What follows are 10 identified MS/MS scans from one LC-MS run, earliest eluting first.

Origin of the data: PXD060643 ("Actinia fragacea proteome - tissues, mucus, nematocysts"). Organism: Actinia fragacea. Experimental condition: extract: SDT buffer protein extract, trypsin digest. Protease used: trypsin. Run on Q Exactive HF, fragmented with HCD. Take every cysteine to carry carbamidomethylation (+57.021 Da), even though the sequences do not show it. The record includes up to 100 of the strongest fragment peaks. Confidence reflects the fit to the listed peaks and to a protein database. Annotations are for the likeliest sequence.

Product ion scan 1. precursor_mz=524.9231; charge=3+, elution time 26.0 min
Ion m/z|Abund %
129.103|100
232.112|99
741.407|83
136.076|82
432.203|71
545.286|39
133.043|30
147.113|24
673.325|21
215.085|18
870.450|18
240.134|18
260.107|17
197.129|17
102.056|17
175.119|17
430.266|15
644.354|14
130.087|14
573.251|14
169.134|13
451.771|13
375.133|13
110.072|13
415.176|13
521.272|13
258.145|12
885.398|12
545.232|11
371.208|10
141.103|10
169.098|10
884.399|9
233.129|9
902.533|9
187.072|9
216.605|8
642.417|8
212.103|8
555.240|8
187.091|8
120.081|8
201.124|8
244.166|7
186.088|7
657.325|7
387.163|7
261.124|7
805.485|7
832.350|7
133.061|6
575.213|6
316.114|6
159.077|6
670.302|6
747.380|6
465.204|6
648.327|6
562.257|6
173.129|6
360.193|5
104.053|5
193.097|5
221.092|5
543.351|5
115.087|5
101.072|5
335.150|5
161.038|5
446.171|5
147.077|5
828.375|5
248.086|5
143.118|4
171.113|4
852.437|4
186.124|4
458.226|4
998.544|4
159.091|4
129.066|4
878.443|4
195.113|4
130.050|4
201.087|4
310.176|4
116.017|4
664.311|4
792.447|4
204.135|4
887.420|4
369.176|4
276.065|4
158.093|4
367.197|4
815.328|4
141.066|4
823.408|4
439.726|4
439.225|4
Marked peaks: 175.12 is y1; 335.15 is y2; 432.20 is y3; 216.61 is y3^2; 545.29 is y4; 644.35 is y5; 741.41 is y6; 371.21 is y6^2; 870.45 is y7; 998.54 is y8; 657.33 is y11^2; 260.11 is b2; 375.13 is b3; 446.17 is b4; 575.21 is b5; 832.35 is b7; 465.20 is b8^2; 158.09 is y1-NH3; 415.18 is y3-NH3; 852.44 is y7-H2O; 648.33 is y11-H2O^2; 815.33 is b7-NH3; 133.04 is a1; 232.11 is a2; 316.11 is DAE internal; 458.23 is AEKE internal; 102.06 is immonium E
Top hit: CVDAEKEPVLPCR (prob. 99%)
Calculated mass: 1571.7436 Da; Backbone bonds with an ion: 11 of 12; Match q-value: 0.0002

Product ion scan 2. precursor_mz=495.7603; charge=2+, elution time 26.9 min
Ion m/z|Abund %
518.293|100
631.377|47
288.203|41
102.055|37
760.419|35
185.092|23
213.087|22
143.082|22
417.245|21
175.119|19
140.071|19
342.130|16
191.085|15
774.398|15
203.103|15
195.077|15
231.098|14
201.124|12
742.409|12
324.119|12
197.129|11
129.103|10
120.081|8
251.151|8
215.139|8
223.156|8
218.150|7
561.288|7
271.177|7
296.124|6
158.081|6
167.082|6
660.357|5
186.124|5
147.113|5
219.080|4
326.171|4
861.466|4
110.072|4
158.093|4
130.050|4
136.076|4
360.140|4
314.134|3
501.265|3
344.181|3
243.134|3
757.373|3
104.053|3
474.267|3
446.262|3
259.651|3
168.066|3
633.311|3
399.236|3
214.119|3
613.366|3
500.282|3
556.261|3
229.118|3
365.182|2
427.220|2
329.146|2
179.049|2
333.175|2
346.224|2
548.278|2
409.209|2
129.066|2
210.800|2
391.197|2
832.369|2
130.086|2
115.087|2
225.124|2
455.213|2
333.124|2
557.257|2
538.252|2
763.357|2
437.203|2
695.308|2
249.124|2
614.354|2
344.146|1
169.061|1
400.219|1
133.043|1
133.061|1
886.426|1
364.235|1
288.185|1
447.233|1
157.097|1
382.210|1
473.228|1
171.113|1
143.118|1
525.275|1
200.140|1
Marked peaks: 175.12 is y1; 288.20 is y2; 417.25 is y3; 518.29 is y4; 259.65 is y4^2; 631.38 is y5; 760.42 is y6; 861.47 is y7; 231.10 is b2; 360.14 is b3; 473.23 is b4; 158.09 is y1-NH3; 271.18 is y2-NH3; 399.24 is y3-H2O; 400.22 is y3-NH3; 500.28 is y4-H2O; 501.27 is y4-NH3; 613.37 is y5-H2O; 614.35 is y5-NH3; 742.41 is y6-H2O; 213.09 is b2-H2O; 342.13 is b3-H2O; 455.21 is b4-H2O; 556.26 is b5-H2O; 102.06 is a1; 203.10 is a2; 197.13 is IT-H2O internal; 215.14 is IT internal; 225.12 is EI-H2O internal; 243.13 is EI internal; 326.17 is TEI-H2O internal; 344.18 is TEI internal
Top hit: ETEITELR (prob. 99%)
Calculated mass: 989.5029 Da; Backbone bonds with an ion: 7 of 7; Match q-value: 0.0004

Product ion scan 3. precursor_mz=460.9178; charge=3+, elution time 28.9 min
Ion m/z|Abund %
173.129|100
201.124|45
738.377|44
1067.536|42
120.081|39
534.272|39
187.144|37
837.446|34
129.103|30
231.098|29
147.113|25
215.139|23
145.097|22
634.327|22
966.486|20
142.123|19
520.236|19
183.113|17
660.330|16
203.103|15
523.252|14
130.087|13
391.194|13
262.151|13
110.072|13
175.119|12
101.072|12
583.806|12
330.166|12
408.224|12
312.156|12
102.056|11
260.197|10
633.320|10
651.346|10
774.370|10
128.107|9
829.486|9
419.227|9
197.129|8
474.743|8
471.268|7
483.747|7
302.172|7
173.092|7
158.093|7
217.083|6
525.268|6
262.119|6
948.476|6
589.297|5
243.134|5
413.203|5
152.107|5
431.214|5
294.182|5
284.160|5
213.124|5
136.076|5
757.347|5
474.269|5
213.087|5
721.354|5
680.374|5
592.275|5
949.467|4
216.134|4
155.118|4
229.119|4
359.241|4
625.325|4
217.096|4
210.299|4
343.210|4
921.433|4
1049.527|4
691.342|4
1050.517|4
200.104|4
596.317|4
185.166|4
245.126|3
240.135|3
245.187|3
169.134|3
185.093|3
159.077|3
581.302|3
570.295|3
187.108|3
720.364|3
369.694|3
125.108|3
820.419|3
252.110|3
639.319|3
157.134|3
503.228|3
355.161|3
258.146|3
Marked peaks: 147.11 is y1; 294.18 is y2; 408.22 is y3; 523.25 is y4; 651.35 is y5; 738.38 is y6; 369.69 is y6^2; 837.45 is y7; 419.23 is y7^2; 966.49 is y8; 483.75 is y8^2; 1067.54 is y9; 534.27 is y9^2; 583.81 is y10^2; 634.33 is y11^2; 215.14 is b2; 129.10 is y1-H2O; 130.09 is y1-NH3; 391.19 is y3-NH3; 720.36 is y6-H2O; 721.35 is y6-NH3; 820.42 is y7-NH3; 948.48 is y8-H2O; 949.47 is y8-NH3; 474.74 is y8-H2O^2; 1049.53 is y9-H2O; 1050.52 is y9-NH3; 525.27 is y9-H2O^2; 625.33 is y11-H2O^2; 197.13 is b2-H2O; 187.14 is a2; 173.13 is TV-CO internal; 183.11 is TV-H2O internal; 187.11 is VS internal; 201.12 is TV internal; 203.10 is TE-CO internal; 213.09 is TE-H2O internal; 216.13 is SK internal; 229.12 is EV internal; 231.10 is TE internal; 262.12 is NF internal; 284.16 is TVT-H2O internal; 302.17 is TVT internal; 312.16 is VTE-H2O internal; 330.17 is VTE internal; 431.21 is TVTE internal; 102.06 is immonium E; 120.08 is immonium F
Top hit: ITVTEVSKDNFK (prob. 99%)
Calculated mass: 1379.7296 Da; Backbone bonds with an ion: 11 of 11; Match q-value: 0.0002

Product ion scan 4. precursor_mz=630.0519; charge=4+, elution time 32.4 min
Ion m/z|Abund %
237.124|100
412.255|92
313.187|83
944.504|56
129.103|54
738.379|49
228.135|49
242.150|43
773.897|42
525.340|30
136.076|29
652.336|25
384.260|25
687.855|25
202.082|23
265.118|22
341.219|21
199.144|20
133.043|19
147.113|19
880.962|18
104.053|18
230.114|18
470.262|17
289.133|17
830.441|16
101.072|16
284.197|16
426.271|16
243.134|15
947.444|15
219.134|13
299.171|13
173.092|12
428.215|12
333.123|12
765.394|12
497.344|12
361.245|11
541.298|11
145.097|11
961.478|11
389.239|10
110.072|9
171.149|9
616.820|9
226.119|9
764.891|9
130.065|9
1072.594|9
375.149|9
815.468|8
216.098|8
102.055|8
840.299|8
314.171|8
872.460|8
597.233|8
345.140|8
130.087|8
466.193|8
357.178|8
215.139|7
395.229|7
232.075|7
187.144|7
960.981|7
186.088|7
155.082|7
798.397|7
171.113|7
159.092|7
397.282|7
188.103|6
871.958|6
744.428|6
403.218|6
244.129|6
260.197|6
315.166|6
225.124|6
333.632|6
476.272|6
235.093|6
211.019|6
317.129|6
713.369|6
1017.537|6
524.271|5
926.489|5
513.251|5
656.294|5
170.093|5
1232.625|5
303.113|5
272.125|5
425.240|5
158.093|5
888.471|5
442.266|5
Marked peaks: 147.11 is y1; 260.20 is y2; 361.25 is y3; 476.27 is y4; 944.50 is y8; 1072.59 is y9; 1232.63 is y10; 616.82 is y10^2; 652.34 is y11^2; 687.86 is y12^2; 738.38 is y13^2; 265.12 is b2; 129.10 is y1-H2O; 130.09 is y1-NH3; 926.49 is y8-H2O; 237.12 is a2; 226.12 is TAA-H2O internal; 244.13 is TAA internal; 303.11 is GNM internal; 102.06 is immonium E; 104.05 is immonium M; 133.04 is immonium C(cam); 136.08 is immonium Y
Top hit: TYGNMCTLTTAACKPENKDTLK (prob. 99%)
Calculated mass: 2516.1709 Da; Backbone bonds with an ion: 11 of 21; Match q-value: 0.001

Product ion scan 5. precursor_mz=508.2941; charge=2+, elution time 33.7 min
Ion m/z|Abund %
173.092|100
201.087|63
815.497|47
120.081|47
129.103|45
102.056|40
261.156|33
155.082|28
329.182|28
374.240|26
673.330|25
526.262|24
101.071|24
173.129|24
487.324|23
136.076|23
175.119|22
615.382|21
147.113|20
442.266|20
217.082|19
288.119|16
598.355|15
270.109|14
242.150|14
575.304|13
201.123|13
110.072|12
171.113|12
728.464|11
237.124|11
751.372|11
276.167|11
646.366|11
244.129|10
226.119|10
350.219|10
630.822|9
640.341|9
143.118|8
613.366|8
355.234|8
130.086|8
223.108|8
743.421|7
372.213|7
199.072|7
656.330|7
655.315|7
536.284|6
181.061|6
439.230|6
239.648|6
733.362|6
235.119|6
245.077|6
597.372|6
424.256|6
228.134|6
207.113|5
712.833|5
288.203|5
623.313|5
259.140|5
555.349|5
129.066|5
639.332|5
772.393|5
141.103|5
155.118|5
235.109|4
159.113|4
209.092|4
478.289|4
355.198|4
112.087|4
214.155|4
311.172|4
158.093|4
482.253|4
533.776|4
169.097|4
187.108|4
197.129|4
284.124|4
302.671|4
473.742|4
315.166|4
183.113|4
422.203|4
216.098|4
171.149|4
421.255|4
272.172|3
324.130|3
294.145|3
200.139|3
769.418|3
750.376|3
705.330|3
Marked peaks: 147.11 is y1; 261.16 is y2; 374.24 is y3; 487.32 is y4; 615.38 is y5; 728.46 is y6; 815.50 is y7; 201.09 is b2; 288.12 is b3; 129.10 is y1-H2O; 130.09 is y1-NH3; 244.13 is y2-NH3; 598.36 is y5-NH3; 270.11 is b3-H2O; 173.09 is a2; 311.17 is SLQ-H2O internal; 329.18 is SLQ internal; 355.23 is LQL internal; 442.27 is SLQL internal; 101.07 is immonium Q; 102.06 is immonium E
Top hit: AESLQLLNK (prob. 99%)
Calculated mass: 1014.5710 Da; Backbone bonds with an ion: 7 of 8; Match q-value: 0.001

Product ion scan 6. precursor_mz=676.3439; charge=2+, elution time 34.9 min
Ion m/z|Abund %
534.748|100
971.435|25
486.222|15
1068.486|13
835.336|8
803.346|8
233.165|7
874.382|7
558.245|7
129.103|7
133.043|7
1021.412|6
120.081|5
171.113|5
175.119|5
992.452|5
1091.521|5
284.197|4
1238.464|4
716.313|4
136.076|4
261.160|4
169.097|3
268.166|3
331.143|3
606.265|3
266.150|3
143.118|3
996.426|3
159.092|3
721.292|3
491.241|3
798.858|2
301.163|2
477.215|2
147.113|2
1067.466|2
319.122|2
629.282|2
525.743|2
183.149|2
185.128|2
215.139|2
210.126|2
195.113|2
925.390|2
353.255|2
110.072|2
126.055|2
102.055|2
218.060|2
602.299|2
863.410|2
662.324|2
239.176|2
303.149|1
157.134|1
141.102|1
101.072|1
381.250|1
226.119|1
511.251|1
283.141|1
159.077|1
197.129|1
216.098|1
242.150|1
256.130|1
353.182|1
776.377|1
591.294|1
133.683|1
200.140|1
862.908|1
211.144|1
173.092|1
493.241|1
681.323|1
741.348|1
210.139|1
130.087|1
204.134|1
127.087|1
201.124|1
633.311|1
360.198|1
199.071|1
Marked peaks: 147.11 is y1; 591.29 is y5; 662.32 is y6; 776.38 is y7; 992.45 is y9; 1091.52 is y10; 261.16 is b2; 129.10 is y1-H2O; 130.09 is y1-NH3; 233.17 is a2; 102.06 is immonium E; 120.08 is immonium F
Top hit: FIVSENAEESVK (prob. 90%)
Calculated mass: 1350.6667 Da; Backbone bonds with an ion: 6 of 11; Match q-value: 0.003
Likely also present: GLLAADESTGTMGK, 2+, precursor 675.83. Ions: 171.11 is b2; 204.13 is y2; 284.20 is b3; 493.24 is y5; 681.32 is y7; 925.39 is y9; 996.43 is y10; 1067.47 is y11

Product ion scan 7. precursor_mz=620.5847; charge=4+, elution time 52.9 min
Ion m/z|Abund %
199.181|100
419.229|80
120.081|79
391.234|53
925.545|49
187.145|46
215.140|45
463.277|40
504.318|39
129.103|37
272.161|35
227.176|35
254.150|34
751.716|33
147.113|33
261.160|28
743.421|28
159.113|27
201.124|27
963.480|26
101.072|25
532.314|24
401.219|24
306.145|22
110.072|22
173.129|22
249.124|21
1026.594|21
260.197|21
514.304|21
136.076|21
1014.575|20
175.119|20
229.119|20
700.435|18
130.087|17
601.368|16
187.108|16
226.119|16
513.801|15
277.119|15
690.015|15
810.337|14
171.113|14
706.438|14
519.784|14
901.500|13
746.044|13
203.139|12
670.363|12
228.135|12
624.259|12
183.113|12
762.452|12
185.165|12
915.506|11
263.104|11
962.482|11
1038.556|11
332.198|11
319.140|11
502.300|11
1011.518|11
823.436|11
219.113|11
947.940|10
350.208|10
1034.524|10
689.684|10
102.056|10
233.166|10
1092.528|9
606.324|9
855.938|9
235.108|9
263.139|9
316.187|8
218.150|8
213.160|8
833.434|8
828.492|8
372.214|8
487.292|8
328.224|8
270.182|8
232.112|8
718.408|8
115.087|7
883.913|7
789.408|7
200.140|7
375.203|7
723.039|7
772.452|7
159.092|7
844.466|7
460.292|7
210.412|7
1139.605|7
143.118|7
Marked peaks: 147.11 is y1; 260.20 is y2; 772.45 is y7; 901.50 is y8; 1038.56 is y9; 519.78 is y9^2; 1139.61 is y10; 689.68 is y18^3; 751.72 is y20^3; 789.41 is y21^3; 227.18 is b2; 129.10 is y1-H2O; 130.09 is y1-NH3; 199.18 is a2; 101.07 is immonium Q; 102.06 is immonium E; 110.07 is immonium H; 690.02 is y18^3 13C
Top hit: IISVNDKNLEDVTHEDAVQVLK (prob. 90%)
Calculated mass: 2478.2966 Da; Backbone bonds with an ion: 9 of 21; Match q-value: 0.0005
Likely also present: IIVATPPVQFR, 2+, precursor 620.88. Ions: 175.12 is y1; 743.42 is y6; 844.47 is y7; 915.51 is y8; 1014.58 is y9

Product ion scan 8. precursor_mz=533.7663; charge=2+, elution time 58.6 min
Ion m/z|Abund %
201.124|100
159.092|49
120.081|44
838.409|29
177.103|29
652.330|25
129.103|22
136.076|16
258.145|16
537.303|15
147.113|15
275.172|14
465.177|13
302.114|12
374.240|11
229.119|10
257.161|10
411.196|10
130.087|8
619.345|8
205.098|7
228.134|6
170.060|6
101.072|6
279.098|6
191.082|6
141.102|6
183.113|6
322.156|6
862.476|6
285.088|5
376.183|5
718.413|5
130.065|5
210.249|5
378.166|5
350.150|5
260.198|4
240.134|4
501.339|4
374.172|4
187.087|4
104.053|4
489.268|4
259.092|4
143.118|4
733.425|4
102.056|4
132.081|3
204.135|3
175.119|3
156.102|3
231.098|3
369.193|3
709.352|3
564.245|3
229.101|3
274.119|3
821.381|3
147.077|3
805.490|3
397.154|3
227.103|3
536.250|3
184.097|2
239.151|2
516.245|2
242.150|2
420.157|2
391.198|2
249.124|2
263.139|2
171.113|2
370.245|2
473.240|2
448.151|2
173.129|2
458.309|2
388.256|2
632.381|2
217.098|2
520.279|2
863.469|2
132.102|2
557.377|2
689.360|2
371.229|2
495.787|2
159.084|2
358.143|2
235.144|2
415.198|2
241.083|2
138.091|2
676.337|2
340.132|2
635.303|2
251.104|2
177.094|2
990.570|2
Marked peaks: 147.11 is y1; 275.17 is y2; 374.24 is y3; 537.30 is y4; 652.33 is y5; 838.41 is y6; 229.12 is b2; 415.20 is b3; 129.10 is y1-H2O; 130.09 is y1-NH3; 257.16 is y2-H2O; 258.15 is y2-NH3; 520.28 is y4-NH3; 635.30 is y5-NH3; 821.38 is y6-NH3; 411.20 is y6-NH3^2; 201.12 is a2; 228.13 is VQ internal; 235.14 is YV-CO internal; 251.10 is DY-CO internal; 263.14 is YV internal; 274.12 is WD-CO internal; 279.10 is DY internal; 302.11 is WD internal; 378.17 is DYV internal; 391.20 is YVQ internal; 465.18 is WDY internal; 564.25 is WDYV internal; 101.07 is immonium Q; 136.08 is immonium Y; 159.09 is immonium W
Top hit: DLWDYVQK (prob. 99%)
Calculated mass: 1065.5131 Da; Backbone bonds with an ion: 6 of 7; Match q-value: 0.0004

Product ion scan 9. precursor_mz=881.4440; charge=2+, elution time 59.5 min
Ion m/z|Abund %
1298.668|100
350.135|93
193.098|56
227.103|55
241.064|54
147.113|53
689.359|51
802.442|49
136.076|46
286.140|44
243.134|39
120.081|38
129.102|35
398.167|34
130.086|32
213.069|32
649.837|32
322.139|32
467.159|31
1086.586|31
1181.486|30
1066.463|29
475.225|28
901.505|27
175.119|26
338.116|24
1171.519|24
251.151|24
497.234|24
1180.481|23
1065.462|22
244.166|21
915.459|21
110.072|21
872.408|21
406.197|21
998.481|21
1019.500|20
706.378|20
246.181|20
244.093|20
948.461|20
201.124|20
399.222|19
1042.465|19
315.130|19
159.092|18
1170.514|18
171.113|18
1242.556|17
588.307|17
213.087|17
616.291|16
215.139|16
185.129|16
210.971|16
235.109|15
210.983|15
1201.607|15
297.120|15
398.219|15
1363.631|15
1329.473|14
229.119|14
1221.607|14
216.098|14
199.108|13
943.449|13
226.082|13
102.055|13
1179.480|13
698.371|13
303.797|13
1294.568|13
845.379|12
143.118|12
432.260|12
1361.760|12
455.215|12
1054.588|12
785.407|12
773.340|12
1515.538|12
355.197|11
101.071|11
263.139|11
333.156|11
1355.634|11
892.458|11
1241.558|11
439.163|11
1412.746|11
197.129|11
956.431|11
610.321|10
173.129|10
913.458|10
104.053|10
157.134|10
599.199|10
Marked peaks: 147.11 is y1; 244.17 is y2; 698.37 is y6; 785.41 is y7; 948.46 is y8; 1019.50 is y9; 1363.63 is y12; 171.11 is b2; 286.14 is b3; 399.22 is b4; 129.10 is y1-H2O; 130.09 is y1-NH3; 355.20 is y3-H2O; 143.12 is a2; 102.06 is immonium E; 136.08 is immonium Y; 159.09 is immonium W
Top hit: AVDIGTWAYSPEVEPK (prob. 99%)
Calculated mass: 1760.8621 Da; Backbone bonds with an ion: 9 of 15; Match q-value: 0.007

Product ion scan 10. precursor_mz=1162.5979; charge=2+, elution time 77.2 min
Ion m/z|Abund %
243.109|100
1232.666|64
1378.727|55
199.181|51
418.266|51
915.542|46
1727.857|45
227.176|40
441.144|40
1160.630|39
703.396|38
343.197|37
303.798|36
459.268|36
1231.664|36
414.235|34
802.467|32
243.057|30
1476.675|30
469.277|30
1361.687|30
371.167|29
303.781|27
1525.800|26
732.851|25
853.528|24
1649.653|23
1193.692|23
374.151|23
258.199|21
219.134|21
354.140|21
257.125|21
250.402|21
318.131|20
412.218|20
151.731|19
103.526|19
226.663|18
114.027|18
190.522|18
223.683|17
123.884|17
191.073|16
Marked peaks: 418.27 is y4; 703.40 is y7; 802.47 is y8; 915.54 is y9; 1160.63 is y11; 1231.66 is y12; 1378.73 is y13; 1525.80 is y14; 1727.86 is y16; 227.18 is b2; 469.28 is b4; 1361.69 is y13-NH3; 199.18 is a2; 343.20 is AVTA internal; 371.17 is NQQ internal
Top hit: LINQQSDFFANMIVDAVTAVK (prob. 90%)
Calculated mass: 2323.1882 Da; Backbone bonds with an ion: 11 of 20; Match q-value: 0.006